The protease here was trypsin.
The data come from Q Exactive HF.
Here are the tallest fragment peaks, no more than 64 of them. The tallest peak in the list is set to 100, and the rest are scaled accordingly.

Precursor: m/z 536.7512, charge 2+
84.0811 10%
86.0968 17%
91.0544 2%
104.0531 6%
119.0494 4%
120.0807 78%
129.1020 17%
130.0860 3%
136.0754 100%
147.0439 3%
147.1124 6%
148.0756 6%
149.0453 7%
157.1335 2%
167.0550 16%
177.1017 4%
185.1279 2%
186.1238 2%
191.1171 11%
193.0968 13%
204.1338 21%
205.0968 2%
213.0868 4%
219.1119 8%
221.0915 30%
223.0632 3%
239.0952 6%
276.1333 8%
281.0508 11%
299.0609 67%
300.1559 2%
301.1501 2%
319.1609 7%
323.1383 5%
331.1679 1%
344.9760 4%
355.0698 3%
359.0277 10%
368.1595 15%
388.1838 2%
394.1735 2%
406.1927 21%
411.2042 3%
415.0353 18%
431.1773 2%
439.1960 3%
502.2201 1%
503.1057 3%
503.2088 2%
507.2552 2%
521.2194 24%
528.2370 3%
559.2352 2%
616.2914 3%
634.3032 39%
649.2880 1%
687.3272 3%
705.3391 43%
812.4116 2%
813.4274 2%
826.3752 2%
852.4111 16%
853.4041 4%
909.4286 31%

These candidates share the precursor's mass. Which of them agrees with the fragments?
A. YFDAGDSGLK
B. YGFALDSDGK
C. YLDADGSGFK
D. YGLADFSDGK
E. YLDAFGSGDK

B, that is, YGFALDSDGK.

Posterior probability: 99%
What each peak is: 84.0811 K-17 immonium | 86.0968 L/I immonium | 120.0807 F immonium | 129.1020 y1-18 | 130.0860 y1-17 | 136.0754 Y immonium | 147.1124 y1 | 157.1335 AL-28 internal | 177.1017 GF-28 internal | 185.1279 AL internal | 186.1238 y2-18 | 191.1171 FA-28 internal | 193.0968 a2 | 204.1338 y2 | 205.0968 GF internal | 219.1119 FA internal | 221.0915 b2 | 276.1333 GFA internal | 300.1559 ALD internal | 301.1501 y3-18 | 319.1609 y3 | 368.1595 b3 | 388.1838 y4-18 | 406.1927 y4 | 411.2042 a4 | 431.1773 LDSD internal | 439.1960 b4 | 503.2088 y5-18 | 521.2194 y5 | 528.2370 p-17^2 | 616.2914 y6-18 | 634.3032 y6 | 687.3272 y7-18 | 705.3391 y7 | 852.4111 y8 | 909.4286 y9